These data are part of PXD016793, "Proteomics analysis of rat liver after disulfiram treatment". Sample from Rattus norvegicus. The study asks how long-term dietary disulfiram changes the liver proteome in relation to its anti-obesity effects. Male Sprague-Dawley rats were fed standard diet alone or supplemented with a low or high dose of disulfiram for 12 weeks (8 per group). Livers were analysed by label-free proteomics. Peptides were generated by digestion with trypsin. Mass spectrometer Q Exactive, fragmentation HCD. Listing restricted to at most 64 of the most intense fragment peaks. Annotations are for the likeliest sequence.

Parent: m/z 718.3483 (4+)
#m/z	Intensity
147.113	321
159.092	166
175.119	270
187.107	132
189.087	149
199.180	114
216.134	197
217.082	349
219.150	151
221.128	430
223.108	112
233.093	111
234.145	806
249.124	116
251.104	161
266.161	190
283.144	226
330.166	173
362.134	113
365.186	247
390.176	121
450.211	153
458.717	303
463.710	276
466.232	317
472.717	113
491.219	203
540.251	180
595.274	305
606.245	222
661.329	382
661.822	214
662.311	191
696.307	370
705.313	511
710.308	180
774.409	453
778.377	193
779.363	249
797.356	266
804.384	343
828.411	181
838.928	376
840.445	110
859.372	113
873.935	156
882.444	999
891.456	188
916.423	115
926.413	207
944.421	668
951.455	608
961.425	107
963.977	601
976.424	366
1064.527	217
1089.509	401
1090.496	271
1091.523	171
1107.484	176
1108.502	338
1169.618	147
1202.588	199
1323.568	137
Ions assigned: y1 +K = 147.113; y2 +S = 234.145; y3 +M = 365.186; y4 +T = 466.232; y5 +E = 595.274; y6 +D = 710.308; y12 2+ = 661.329; y14 2+ +IL = 774.409; y15 2+ +E = 838.928; y16 2+ +S = 882.444; y17 2+ +Y = 963.977; b2 +HK = 266.161; b5 +EWD = 696.307; b6 +T = 797.356; b7 +F = 944.421; b7 2+ = 472.717; b8 +Y = 1107.484; b10 +SE = 1323.568; y2-H2O = 216.134; y10-H2O = 1090.496; y16-NH3 2+ = 873.935; b6-H2O 2+ = 390.176; b7-H2O = 926.413; b7-H2O 2+ = 463.710; internal DT-CO = 189.087; internal DT = 217.082; internal TF-CO = 221.128; internal YS-CO = 223.108; internal YS-H2O = 233.093; internal TF = 249.124; internal YS = 251.104; internal SEI = 330.166; immonium W = 159.092
Top hit: HKEWDTFYSEILGRPTTVDETMSK
Confidence: 99%
Modified residues: none
Molecular formula: C127H192N32O42S
Mass error: +1.7 ppm
Explained intensity: 58%
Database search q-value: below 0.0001
Neutral mass: 2869.364 Da
Residues the ladder does not order: H1-K2, E3-D5, G13-V18